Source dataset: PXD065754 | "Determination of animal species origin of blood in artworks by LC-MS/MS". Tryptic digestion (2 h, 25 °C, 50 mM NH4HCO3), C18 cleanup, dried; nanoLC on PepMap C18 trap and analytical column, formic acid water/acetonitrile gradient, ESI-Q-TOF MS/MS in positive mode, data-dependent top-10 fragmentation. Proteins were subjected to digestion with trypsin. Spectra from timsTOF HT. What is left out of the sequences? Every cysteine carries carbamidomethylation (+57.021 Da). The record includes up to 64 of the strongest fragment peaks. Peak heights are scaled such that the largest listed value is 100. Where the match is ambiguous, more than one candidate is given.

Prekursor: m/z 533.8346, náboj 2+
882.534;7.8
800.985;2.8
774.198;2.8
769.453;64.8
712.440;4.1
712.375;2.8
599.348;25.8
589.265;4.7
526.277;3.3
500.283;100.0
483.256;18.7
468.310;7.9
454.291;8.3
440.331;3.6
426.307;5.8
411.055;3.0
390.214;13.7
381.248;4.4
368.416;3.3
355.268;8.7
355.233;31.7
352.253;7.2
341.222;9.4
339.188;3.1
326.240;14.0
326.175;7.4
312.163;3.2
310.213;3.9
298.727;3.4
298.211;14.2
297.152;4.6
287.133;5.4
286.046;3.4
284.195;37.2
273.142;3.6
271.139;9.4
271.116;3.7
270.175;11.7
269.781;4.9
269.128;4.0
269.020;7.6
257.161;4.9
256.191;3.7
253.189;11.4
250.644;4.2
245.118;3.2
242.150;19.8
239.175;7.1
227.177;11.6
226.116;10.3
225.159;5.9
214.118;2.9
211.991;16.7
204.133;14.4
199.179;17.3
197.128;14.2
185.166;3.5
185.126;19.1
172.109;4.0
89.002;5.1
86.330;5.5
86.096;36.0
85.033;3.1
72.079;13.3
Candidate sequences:
1. ALLGLVPVQ[Deamidated]R (near certain)
Modifications: deamidation on Q9
Elemental formula: C49H87N13O13
Calculated mass: 1065.6546 Da
Precursor mass error: +0.0 ppm
Backbone bonds with an ion: 5 of 9
Taxon: Felis catus
Neutral mass: 1065.655 Da
Annotation:
882.534;7.8 = y8
800.985;2.8 = ?
774.198;2.8 = ?
769.453;64.8 = y7
712.440;4.1 = y6
712.375;2.8 = ?
599.348;25.8 = y5
589.265;4.7 = ?
526.277;3.3 = ?
500.283;100.0 = y4
483.256;18.7 = y4-NH3
468.310;7.9 = b5
454.291;8.3 = ?
440.331;3.6 = ?
426.307;5.8 = ?
411.055;3.0 = ?
390.214;13.7 = ?
381.248;4.4 = ?
368.416;3.3 = ?
355.268;8.7 = ?
355.233;31.7 = b4
352.253;7.2 = ?
341.222;9.4 = ?
339.188;3.1 = ?
326.240;14.0 = ?
326.175;7.4 = ?
312.163;3.2 = ?
310.213;3.9 = int. LVP
298.727;3.4 = ?
298.211;14.2 = b3
297.152;4.6 = ?
287.133;5.4 = y2-NH3
286.046;3.4 = ?
284.195;37.2 = int. LLG
273.142;3.6 = ?
271.139;9.4 = ?
271.116;3.7 = ?
270.175;11.7 = ?
269.781;4.9 = ?
269.128;4.0 = ?
269.020;7.6 = ?
257.161;4.9 = ?
256.191;3.7 = ?
253.189;11.4 = ?
250.644;4.2 = ?
245.118;3.2 = ?
242.150;19.8 = ?
239.175;7.1 = ?
227.177;11.6 = ?
226.116;10.3 = ?
225.159;5.9 = ?
214.118;2.9 = ?
211.991;16.7 = ?
204.133;14.4 = ?
199.179;17.3 = ?
197.128;14.2 = int. VP
185.166;3.5 = ?
185.126;19.1 = b2
172.109;4.0 = ?
89.002;5.1 = ?
86.330;5.5 = ?
86.096;36.0 = Imm-L/I
85.033;3.1 = ?
72.079;13.3 = Imm-V